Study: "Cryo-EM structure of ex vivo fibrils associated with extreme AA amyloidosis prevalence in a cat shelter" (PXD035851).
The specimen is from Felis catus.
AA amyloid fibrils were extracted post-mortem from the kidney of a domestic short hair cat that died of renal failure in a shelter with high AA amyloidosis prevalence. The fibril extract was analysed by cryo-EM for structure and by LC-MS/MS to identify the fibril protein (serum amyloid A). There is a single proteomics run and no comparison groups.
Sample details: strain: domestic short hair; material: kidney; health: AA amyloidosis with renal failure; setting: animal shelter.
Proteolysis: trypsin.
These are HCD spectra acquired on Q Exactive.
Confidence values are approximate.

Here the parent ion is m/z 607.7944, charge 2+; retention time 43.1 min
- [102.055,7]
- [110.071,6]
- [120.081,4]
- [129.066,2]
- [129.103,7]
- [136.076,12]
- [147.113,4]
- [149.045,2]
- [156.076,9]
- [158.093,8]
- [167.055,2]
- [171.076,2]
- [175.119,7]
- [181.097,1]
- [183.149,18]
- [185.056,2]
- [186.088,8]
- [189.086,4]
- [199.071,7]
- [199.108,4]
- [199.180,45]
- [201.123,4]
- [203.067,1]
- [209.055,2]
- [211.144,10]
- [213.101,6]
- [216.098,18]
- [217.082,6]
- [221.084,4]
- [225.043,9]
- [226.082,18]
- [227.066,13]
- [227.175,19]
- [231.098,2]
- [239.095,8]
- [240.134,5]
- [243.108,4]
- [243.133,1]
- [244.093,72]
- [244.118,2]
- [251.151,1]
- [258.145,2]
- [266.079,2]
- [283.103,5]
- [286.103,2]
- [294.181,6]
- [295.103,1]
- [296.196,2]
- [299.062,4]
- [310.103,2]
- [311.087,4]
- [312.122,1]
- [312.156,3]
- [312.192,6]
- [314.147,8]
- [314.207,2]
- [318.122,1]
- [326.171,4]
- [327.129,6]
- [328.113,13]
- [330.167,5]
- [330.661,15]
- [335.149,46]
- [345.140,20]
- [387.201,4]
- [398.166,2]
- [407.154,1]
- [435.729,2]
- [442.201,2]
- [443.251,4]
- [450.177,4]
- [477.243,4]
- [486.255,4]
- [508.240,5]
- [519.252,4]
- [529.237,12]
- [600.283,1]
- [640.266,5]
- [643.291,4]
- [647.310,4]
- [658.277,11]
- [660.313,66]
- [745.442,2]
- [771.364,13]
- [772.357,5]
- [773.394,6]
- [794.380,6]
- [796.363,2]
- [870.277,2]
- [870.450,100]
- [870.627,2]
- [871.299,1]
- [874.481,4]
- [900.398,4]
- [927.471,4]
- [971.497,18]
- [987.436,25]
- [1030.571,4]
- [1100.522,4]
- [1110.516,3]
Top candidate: NETPLPIDC[+57.0215]R
Certainty: 99%
Calculated mass: 1213.5761 Da | Precursor mass error: -1.5 ppm | Bonds covered: 7 of 9 | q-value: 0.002 | Measured neutral mass: 1213.574 Da
Peaks accounted for: y1 = 175.119, y2 = 335.149, y3 = 450.177, y5 = 660.313, y5²⁺ = 330.661, y6 = 773.394, y6²⁺ = 387.201, y7 = 870.450, y7²⁺ = 435.729, y8 = 971.497, y8²⁺ = 486.255, b2 = 244.093, b3 = 345.140, y1-NH3 = 158.093, y2-NH3 = 318.122, y5-NH3 = 643.291, y8-H2O²⁺ = 477.243, b2-H2O = 226.082, b2-NH3 = 227.066, b3-H2O = 327.129, b3-NH3 = 328.113, a2 = 216.098, internal-TP-H2O = 181.097, internal-PL-CO = 183.149, internal-TP = 199.108, internal-PL = 211.144, internal-ET = 231.098, internal-TPL-H2O = 294.181, internal-TPL = 312.192, internal-PID = 326.171, imm. E = 102.055